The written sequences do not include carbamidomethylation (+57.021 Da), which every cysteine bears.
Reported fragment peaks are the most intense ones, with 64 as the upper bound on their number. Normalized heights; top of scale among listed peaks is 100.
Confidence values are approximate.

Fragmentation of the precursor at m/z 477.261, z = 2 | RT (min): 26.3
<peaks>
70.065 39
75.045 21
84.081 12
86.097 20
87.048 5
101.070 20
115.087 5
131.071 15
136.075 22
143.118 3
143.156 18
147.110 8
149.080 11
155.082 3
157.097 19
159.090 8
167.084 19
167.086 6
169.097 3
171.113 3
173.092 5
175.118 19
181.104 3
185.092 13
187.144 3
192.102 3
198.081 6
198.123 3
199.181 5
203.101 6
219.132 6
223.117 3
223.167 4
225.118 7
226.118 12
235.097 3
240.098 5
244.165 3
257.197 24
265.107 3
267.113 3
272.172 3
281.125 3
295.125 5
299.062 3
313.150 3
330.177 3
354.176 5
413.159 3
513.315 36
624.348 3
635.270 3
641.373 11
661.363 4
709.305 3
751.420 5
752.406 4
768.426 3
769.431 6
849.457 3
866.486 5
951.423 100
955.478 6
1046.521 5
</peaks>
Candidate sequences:
- SPQQPQLR [99%]
Mods: none
Chemical formula: C40H68N14O13
Matched intensity: 36%
Cleavages seen: 5 of 7
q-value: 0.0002
Measured neutral mass: 952.507 Da
Residues whose order the peaks leave open: P5-L7
Interpreted peaks: Imm-P (70.07), Imm-L/I (86.10), Imm-Q (101.07), a2 (157.10), b2-H2O (167.08), y1 (175.12), b2 (185.09), b3 (313.15), internal PQQ (354.18), y4 (513.32), y5-NH3 (624.35), y5 (641.37), y6-NH3 (752.41), y6 (769.43), y7-NH3 (849.46), y7 (866.49)

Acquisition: Conditions of this sample: organism: Physcomitrella patens. The proteins had been digested by trypsin. Acquisition was done on Q Exactive.